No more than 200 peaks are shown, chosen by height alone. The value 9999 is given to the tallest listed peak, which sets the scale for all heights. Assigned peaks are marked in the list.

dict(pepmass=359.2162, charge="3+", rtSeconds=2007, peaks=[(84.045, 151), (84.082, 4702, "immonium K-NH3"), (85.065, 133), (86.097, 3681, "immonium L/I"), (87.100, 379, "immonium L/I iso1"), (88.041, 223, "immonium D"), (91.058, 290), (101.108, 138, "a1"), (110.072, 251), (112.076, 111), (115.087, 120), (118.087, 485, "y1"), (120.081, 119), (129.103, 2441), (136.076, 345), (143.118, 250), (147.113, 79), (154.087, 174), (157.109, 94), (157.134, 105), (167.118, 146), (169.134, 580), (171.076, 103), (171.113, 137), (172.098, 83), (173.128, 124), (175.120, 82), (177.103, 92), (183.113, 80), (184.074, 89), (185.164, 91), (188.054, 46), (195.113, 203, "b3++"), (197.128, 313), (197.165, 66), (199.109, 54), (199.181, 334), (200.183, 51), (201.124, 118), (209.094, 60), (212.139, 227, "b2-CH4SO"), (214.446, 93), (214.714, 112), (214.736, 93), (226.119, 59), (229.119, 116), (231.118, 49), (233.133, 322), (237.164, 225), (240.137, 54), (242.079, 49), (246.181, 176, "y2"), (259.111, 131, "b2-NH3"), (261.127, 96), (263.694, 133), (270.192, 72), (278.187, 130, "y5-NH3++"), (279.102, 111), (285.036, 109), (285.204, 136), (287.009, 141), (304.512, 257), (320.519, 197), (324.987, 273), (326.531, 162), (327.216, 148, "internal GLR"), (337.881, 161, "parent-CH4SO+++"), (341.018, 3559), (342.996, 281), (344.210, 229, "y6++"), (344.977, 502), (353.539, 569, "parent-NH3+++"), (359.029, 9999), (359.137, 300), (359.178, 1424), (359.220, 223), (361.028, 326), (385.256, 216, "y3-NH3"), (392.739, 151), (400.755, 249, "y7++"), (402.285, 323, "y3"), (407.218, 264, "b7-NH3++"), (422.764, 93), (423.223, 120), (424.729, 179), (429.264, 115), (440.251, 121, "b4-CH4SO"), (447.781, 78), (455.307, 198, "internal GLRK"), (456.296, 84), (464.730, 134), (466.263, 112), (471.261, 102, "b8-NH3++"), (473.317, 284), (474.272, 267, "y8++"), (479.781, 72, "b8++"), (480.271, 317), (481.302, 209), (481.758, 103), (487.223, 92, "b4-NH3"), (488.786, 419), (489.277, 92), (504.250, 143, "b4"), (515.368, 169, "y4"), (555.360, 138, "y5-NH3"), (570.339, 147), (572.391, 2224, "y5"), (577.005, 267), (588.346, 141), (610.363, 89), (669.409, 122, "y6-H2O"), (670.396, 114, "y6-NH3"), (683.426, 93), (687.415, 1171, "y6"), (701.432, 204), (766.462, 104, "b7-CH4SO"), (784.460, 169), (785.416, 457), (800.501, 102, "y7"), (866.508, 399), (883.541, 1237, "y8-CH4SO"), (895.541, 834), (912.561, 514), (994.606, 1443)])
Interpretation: KM[+15.9949]LDGLRKV
ID confidence: 99%
Other contenders: none close
Theoretical neutral mass: 1074.6220 Da
Intensity explained: 36%
Bond coverage: 8 of 8
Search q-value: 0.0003
Protein match: 116 kDa U5 small nuclear ribonucleoprotein component (EFTUD2, Q15029)
Organism: Homo sapiens
Precursor neutral mass: 1074.627 Da

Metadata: Taxon: Homo sapiens. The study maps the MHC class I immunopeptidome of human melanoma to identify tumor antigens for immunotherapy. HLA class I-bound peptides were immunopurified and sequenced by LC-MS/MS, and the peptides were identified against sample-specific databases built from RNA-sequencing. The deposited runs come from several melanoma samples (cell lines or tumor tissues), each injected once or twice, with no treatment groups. Experimental condition: extract: MHC class I immunoprecipitated peptides. The experiment did not involve protease digestion of the sample. Tandem mass spectra were obtained on orbitrap.